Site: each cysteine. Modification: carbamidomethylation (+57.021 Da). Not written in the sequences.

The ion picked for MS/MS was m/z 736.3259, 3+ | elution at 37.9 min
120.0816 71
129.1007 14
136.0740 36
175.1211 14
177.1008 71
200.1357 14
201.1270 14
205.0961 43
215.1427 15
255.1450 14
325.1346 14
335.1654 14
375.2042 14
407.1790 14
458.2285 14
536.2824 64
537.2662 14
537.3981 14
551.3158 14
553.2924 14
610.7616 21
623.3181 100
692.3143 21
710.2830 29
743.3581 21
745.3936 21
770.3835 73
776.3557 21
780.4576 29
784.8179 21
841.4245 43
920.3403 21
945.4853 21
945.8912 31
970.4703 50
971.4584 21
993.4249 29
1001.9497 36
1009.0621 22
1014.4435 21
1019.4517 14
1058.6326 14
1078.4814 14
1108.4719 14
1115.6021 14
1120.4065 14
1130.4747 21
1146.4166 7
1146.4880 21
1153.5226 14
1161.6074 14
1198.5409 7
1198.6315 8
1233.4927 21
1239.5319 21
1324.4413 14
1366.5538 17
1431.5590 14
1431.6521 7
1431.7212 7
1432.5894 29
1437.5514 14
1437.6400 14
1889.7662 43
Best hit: GFIGTYHDWCEAFSTYPR
Probability: 0.99
Lower-ranked matches: nothing close
Mods: only the fixed ones | Molecular formula: C102H135N25O29S | Precursor mass error: -0.9 ppm | Protein: Methyltransferase (CEY00_Acc15488, A0A2R6QMY5)
Fragment ions: 120.0816: immonium F, 136.0740: immonium Y, 175.1211: y1, 177.1008: a2, 205.0961: b2, 255.1450: y2-17, 375.2042: b4, 536.2824: y4, 623.3181: y5, 710.2830: b12-18^2+, 770.3835: y6, 784.8179: y12^2+, 841.4245: y7, 970.4703: y8, 993.4249: y16-17^2+, 1001.9497: y16^2+, 1130.4747: y9, 1366.5538: b11, 1889.7662: y15

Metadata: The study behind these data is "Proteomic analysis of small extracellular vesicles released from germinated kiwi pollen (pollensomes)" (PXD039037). The sample analysed here came from Actinidia chinensis. EVs pelleted by ultracentrifugation (100000 g) from germination medium, lysed in RIPA, S-trap trypsin digestion, RP-HPLC (C18 microflow) on TripleTOF 6600+, data-dependent acquisition (Top 30). The sample: material: extracellular vesicles from pollen; treatment: germinated pollen; medium: germination medium (10% sucrose, boric acid, calcium nitrate). Proteins were cut into peptides with trypsin. The measurements were made on TripleTOF 6600.